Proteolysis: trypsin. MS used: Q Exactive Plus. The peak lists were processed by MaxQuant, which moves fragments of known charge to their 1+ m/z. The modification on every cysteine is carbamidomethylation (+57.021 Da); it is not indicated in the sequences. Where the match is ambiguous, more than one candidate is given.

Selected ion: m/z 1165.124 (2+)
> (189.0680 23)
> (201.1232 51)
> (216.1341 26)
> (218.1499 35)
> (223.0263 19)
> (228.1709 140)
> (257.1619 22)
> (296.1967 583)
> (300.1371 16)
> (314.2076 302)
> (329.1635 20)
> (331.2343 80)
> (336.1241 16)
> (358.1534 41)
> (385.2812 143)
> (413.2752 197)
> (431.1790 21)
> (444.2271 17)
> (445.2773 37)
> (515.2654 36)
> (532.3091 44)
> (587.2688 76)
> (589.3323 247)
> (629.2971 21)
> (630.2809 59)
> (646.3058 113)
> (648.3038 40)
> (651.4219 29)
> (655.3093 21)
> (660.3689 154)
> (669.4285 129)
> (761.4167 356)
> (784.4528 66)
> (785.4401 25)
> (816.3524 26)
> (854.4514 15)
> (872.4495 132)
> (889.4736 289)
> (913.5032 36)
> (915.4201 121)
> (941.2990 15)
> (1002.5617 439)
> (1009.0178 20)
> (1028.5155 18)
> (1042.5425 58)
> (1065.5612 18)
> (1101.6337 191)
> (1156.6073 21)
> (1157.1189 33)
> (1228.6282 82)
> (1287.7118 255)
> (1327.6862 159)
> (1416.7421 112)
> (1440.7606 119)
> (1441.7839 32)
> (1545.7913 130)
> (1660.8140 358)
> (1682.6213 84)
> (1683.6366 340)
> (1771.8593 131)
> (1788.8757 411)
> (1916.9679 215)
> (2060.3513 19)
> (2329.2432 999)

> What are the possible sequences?
1. VTIVKQDEEWVIQTAGSNLAK (confidence 99%)

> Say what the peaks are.
b2+ (201.1232) | y2+ (218.1499) | int VK (228.1709) | int KQ (257.1619) | b3-H2O+ (296.1967) | b3+ (314.2076) | y3+ (331.2343) | a4+ (385.2812) | b4+ (413.2752) | y4+ (445.2773) | y5+ (532.3091) | y6+ (589.3323) | b6-H2O+ (651.4219) | y7+ (660.3689) | b6+ (669.4285) | y8+ (761.4167) | b7+ (784.4528) | y9-NH3+ (872.4495) | y9+ (889.4736) | b8+ (913.5032) | y10+ (1002.5617) | b9+ (1042.5425) | y11+ (1101.6337) | prec-NH3++ (1156.6073) | prec-NH3++ 13C (1157.1189) | b10+ (1228.6282) | y12+ (1287.7118) | b11+ (1327.6862) | y13+ (1416.7421) | b12+ (1440.7606) | y14+ (1545.7913) | y15+ (1660.8140) | y16-NH3+ (1771.8593) | y16+ (1788.8757) | y17+ (1916.9679) | prec+ (2329.2432)

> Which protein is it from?
Multifunctional fusion protein (rpoA, A0A060HJ87), residues 1163 to 1183.

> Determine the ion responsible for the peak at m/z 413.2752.
Ion: b4+. m/z: 413.2752. Corresponds to the first 4 residues (VTIV), charge 1+.